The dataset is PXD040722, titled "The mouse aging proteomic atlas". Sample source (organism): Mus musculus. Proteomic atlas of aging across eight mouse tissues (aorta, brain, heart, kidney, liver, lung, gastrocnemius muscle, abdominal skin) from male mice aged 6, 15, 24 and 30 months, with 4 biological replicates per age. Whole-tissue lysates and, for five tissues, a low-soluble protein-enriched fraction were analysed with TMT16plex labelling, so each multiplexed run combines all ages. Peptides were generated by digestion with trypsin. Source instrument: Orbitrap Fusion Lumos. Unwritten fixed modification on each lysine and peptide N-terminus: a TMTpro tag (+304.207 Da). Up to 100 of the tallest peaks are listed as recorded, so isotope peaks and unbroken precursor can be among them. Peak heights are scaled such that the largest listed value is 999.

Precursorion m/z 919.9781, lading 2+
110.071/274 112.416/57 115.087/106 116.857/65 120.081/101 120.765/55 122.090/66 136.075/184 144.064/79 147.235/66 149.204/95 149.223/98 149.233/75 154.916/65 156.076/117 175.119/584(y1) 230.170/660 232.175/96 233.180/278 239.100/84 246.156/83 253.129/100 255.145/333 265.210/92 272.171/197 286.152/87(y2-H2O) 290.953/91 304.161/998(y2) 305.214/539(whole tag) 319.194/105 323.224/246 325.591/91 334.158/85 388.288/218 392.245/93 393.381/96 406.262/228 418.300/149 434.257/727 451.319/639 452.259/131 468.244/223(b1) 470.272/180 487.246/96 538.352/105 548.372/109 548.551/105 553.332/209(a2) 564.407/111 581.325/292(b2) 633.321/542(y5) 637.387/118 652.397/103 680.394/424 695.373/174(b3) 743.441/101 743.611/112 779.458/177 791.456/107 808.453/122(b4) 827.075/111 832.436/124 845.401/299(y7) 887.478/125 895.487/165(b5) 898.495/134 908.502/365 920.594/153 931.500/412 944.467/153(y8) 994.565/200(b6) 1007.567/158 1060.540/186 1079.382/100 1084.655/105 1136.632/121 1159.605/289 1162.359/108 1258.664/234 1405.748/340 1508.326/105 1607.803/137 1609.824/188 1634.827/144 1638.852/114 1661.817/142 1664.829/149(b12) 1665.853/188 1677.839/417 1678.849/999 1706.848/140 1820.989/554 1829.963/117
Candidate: M[+31.9898]INLSVPDTIDER
Posterior probability: 0.90
Mods: dioxidation on M1; Precursor mass error: +0.0 ppm; Cleavages seen: 9 of 12; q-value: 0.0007